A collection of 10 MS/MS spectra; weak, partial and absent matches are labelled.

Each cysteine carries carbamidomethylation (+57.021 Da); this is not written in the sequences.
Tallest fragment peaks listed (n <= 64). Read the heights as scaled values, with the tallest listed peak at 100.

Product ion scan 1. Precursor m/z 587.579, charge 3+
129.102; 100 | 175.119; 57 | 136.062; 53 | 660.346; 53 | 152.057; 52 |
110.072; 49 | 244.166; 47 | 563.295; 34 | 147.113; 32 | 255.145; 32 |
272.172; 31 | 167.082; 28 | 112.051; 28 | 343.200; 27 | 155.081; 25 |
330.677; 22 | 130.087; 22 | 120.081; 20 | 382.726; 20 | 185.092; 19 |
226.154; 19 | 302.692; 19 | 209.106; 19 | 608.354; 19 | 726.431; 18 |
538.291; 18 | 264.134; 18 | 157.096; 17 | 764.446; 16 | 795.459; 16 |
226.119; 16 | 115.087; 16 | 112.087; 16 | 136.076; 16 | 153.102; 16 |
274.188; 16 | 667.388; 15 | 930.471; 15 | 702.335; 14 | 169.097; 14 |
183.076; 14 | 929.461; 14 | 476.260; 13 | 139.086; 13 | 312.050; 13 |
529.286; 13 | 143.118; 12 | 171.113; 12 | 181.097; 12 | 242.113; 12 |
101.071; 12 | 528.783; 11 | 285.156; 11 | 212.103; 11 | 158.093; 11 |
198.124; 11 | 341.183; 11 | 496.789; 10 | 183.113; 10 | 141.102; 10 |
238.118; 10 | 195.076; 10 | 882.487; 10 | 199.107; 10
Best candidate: unknown

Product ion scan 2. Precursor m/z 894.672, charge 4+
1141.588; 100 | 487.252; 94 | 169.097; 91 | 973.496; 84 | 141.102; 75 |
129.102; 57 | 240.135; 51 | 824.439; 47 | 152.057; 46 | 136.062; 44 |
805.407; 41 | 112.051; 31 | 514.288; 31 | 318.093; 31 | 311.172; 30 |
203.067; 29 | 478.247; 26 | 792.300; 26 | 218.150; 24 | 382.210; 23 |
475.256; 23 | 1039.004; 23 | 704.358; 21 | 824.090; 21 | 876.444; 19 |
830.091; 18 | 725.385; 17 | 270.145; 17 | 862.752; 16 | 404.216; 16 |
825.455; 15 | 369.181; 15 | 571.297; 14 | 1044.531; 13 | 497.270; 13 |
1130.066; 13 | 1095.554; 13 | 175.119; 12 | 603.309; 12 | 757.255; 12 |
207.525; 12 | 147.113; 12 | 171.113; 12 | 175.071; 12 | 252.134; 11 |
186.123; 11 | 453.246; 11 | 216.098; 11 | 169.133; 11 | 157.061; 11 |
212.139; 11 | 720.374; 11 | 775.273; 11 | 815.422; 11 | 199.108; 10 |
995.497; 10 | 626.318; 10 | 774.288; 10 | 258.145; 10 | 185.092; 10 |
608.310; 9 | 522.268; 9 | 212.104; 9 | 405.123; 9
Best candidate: unassigned

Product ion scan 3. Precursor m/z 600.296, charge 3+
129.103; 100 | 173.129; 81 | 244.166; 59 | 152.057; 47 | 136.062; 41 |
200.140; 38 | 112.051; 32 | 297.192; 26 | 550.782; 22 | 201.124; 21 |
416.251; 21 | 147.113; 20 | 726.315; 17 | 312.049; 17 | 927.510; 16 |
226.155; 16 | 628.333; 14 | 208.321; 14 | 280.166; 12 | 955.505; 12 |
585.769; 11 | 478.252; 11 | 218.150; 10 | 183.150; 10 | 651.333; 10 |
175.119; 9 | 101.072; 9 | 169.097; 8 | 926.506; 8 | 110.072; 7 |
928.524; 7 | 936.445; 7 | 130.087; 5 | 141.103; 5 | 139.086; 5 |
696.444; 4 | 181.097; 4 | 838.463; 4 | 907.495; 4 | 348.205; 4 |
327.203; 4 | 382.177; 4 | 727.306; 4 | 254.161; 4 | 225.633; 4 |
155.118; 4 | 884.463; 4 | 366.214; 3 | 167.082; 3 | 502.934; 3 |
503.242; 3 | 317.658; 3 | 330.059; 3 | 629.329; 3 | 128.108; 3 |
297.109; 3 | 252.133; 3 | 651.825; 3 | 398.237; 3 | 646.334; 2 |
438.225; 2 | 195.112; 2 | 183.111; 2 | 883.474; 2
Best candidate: TVAKPAKS(+79.97)PITAET(+79.97)PK
Probability: 90%
Could also be: TVAKPAKS(+79.97)PIT(+79.97)AETPK 5%
Positional isomers that this scan does not fully resolve.
Order not fixed by the main ion series: T1-V2, A3-K7, P9-I10, T11-T14
Peaks accounted for (best match): 129.103 y1-H2O, 130.087 y1-NH3, 147.113 y1, 173.129 a2, 183.111 b2-H2O, 201.124 b2, 226.155 y2-H2O, 244.166 y2, 297.192 internal AKP, 327.203 y3-H3PO4, 503.242 y9-H3PO4 2+, 628.333 y6-H3PO4, 629.329 y6-H3PO4 isotope, 651.333 y12-H3PO4 2+, 651.825 y12-H3PO4 2+ isotope, 696.444 b7, 726.315 y6, 727.306 y6 isotope, 838.463 y8-H3PO4, 936.445 y8

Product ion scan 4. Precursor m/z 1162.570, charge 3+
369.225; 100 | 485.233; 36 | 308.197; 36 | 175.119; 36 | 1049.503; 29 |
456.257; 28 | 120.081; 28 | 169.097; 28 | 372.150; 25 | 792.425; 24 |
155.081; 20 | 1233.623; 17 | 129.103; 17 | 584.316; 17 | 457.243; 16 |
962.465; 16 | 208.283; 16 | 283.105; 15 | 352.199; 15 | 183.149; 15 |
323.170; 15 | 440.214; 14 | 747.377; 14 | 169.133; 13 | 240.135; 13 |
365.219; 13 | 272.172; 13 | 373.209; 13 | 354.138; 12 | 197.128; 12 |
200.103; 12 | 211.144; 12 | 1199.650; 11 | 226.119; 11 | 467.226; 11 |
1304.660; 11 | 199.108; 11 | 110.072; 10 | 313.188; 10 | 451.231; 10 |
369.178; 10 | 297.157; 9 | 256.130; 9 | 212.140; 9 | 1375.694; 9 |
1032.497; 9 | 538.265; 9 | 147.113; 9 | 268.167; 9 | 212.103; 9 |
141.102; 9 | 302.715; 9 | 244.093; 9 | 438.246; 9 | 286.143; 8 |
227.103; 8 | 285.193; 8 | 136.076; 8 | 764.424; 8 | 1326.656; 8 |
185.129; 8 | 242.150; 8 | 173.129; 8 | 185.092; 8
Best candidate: not identified

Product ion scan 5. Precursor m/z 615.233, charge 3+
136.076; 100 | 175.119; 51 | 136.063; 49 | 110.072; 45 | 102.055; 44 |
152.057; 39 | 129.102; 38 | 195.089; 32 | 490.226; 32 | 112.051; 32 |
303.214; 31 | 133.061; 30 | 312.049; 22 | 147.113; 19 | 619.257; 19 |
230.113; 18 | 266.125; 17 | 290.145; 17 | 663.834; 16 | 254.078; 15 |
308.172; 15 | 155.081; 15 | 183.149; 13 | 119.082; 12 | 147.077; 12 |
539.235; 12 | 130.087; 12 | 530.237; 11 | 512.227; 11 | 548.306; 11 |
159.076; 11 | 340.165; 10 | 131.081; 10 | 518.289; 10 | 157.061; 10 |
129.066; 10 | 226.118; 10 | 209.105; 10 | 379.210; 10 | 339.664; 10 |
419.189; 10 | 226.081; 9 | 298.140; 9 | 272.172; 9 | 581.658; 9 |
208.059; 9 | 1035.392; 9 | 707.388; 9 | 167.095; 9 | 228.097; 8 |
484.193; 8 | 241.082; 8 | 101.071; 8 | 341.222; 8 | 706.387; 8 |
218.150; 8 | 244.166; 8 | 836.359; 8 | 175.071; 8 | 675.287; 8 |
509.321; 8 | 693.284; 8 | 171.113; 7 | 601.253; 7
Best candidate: GHAYTYSS(+79.97)DYEAEDR
Probability: 50%
Could also be: GHAYTYS(+79.97)SDYEAEDR 40%; GHAYTYSSDY(+79.97)EAEDR 5%
Positional isomers that this scan does not fully resolve.
Peaks accounted for (best match): 102.055 immonium E, 110.072 immonium H, 136.076 immonium Y, 167.095 a2, 175.119 y1, 195.089 b2, 266.125 b3, 290.145 y2, 419.189 y3, 490.226 y4, 512.227 b5-H2O, 530.237 b5, 601.253 y5-H2O, 675.287 b6-H2O

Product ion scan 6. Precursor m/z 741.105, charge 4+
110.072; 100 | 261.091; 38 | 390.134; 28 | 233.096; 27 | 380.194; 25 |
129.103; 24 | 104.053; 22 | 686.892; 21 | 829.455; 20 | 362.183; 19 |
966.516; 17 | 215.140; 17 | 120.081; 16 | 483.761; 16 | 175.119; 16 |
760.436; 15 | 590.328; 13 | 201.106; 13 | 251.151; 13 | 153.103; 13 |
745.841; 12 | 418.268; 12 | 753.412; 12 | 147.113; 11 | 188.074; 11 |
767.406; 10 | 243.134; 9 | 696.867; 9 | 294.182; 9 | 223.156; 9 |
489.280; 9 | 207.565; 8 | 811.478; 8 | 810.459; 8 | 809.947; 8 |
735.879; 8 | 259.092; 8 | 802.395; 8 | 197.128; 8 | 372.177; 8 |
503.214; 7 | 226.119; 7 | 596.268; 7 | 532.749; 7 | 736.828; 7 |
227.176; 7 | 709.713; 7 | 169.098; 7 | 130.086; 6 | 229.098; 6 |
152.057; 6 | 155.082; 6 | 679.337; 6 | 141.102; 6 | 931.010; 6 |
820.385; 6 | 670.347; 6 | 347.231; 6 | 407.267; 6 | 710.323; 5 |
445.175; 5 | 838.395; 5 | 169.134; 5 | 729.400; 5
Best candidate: not identified

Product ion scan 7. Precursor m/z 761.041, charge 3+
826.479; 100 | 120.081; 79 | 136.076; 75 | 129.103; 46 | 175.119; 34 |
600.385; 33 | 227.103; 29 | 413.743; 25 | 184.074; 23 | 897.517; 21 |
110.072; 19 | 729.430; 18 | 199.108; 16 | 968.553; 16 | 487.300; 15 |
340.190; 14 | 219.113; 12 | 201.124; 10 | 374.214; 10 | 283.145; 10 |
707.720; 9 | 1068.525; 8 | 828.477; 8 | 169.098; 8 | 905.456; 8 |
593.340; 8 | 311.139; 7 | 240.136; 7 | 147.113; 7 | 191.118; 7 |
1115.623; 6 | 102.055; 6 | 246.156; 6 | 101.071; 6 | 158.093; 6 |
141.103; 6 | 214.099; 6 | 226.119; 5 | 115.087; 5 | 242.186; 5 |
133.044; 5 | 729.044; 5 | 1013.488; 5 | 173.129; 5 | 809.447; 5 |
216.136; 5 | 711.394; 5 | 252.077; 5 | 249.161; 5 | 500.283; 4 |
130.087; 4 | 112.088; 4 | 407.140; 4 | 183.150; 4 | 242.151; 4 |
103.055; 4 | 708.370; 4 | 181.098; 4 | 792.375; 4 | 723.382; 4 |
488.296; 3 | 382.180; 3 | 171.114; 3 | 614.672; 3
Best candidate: LKTYCGS(+79.97)LYFAAPELLQAR
Probability: 70%
Could also be: LKT(+79.97)YCGSLYFAAPELLQAR 25%
Positional isomers that this scan does not fully resolve.
Peaks accounted for (best match): 101.071 immonium Q, 102.055 immonium E, 112.088 immonium R-NH3, 120.081 immonium F, 133.044 immonium C(cam), 136.076 immonium Y, 141.103 internal AP-CO, 158.093 y1-NH3, 169.098 internal AP, 175.119 y1, 191.118 internal FA-CO, 199.108 internal PE-CO, 219.113 internal FA, 227.103 internal PE, 240.136 internal AAP, 242.151 internal LQ, 242.186 b2, 246.156 y2, 283.145 internal YF-CO, 311.139 internal YF, 340.190 internal PEL, 374.214 y3, 382.180 internal YFA, 413.743 y7 2+, 487.300 y4, 488.296 y4 isotope, 600.385 y5, 729.430 y6, 792.375 b7-H3PO4, 809.447 y7-NH3, 826.479 y7, 897.517 y8, 905.456 b8-H3PO4, 968.553 y9, 1068.525 b9-H3PO4, 1115.623 y10

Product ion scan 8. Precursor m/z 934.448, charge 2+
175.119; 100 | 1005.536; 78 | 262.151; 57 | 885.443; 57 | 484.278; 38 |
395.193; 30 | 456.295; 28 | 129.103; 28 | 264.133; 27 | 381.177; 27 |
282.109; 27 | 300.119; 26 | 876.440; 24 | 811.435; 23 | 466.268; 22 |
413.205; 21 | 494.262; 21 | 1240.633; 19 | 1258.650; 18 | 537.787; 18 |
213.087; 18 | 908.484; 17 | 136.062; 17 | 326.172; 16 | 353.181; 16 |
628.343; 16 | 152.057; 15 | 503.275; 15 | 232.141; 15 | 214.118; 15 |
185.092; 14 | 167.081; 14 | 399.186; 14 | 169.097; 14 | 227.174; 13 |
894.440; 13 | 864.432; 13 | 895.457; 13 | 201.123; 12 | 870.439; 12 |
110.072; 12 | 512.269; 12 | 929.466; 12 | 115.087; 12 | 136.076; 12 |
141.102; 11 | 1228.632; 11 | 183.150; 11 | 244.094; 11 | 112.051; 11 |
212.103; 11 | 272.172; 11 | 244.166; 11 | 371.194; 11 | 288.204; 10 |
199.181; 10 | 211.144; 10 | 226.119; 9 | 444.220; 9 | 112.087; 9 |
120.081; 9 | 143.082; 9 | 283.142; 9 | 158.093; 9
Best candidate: LPDSVPSS(+79.97)PPPEEPLAR
Probability: 90%
Could also be: LPDSVPS(+79.97)SPPPEEPLAR 10%
Positional isomers that this scan does not fully resolve.
Order not fixed by the main ion series: L1-P2, P6-S8, P11-E13, P14-A16
Peaks accounted for (best match): 112.087 immonium R-NH3, 158.093 y1-NH3, 175.119 y1, 183.150 a2, 211.144 b2, 282.109 internal PDS-H2O, 300.119 internal PDS, 326.172 b3, 371.194 internal SVPS, 395.193 b4-H2O, 399.186 internal PDSV, 413.205 b4, 456.295 y4, 484.278 a5, 494.262 b5-H2O, 503.275 y9 2+, 512.269 b5, 537.787 y10-H3PO4 2+, 811.435 y7, 908.484 y8, 1005.536 y9, 1258.650 y12-H3PO4

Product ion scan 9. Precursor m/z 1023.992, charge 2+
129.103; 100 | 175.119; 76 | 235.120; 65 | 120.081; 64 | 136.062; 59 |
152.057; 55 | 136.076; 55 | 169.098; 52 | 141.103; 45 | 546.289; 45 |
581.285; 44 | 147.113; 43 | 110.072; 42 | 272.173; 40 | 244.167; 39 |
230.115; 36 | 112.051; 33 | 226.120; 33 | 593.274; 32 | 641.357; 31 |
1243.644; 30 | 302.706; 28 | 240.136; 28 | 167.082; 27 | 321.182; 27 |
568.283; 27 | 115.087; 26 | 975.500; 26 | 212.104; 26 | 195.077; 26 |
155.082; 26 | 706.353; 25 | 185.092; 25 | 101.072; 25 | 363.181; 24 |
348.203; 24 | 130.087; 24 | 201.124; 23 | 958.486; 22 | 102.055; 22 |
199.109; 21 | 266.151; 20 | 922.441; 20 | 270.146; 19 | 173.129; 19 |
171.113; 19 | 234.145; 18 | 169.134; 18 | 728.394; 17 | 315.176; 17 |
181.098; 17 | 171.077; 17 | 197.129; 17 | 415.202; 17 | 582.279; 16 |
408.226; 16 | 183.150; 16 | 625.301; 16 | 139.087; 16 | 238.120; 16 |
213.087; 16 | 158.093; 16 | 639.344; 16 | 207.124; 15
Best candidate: TQEPHITAITELS(+79.97)PQSSK
Probability: 90%
Order not fixed by the main ion series: T1-Q2, E3-H5, T7-S13, P14-Q15
Peaks accounted for: 101.072 immonium Q, 102.055 immonium E, 110.072 immonium H, 129.103 y1-H2O, 130.087 y1-NH3, 147.113 y1, 212.104 b2-H2O, 213.087 b2-NH3, 230.115 b2, 234.145 y2, 321.182 y3, 348.203 internal PHI, 546.289 y5, 593.274 b5, 706.353 b6, 728.394 y7-H3PO4, 958.486 y9-H3PO4, 1243.644 y12-H3PO4

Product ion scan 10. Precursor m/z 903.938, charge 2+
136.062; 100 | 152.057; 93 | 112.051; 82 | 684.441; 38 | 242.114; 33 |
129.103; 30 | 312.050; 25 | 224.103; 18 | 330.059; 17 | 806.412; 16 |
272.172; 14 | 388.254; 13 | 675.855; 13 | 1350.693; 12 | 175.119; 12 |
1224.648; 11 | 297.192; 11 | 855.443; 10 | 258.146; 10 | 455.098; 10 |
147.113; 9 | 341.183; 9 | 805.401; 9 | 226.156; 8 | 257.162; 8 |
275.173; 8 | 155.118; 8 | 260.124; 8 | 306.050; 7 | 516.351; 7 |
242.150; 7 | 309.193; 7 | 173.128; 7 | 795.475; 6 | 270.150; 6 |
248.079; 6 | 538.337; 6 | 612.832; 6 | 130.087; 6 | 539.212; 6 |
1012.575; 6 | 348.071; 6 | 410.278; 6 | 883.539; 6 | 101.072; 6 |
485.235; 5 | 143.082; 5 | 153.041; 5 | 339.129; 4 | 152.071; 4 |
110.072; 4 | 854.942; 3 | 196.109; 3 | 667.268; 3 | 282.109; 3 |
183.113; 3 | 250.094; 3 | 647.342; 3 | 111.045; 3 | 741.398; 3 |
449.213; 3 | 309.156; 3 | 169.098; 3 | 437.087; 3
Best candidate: ASTVGS(+79.97)PDEAQPAKLQK
Probability: 99%
Order not fixed by the main ion series: A1-T3, V4-S6, P7-D8, A10-Q11, P12-A13
Peaks accounted for: 101.072 immonium Q, 129.103 y1-H2O, 130.087 y1-NH3, 147.113 y1, 242.114 b3-H2O, 257.162 y2-H2O, 258.146 y2-NH3, 260.124 b3, 275.173 y2, 297.192 internal PAK, 341.183 b4-H2O, 388.254 y3, 410.278 internal PAKL, 485.235 b6-H3PO4, 516.351 y4, 538.337 internal PAKLQ, 612.832 y11 2+, 647.342 y12-H3PO4 2+, 675.855 y13-H3PO4 2+, 684.441 y6, 795.475 y7-NH3, 854.942 p-H3PO4 2+, 883.539 y8, 1012.575 y9, 1224.648 y11, 1350.693 y13-H3PO4

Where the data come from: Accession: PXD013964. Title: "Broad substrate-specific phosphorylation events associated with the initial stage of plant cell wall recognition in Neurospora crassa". In terms of species, the sample is from Neurospora crassa. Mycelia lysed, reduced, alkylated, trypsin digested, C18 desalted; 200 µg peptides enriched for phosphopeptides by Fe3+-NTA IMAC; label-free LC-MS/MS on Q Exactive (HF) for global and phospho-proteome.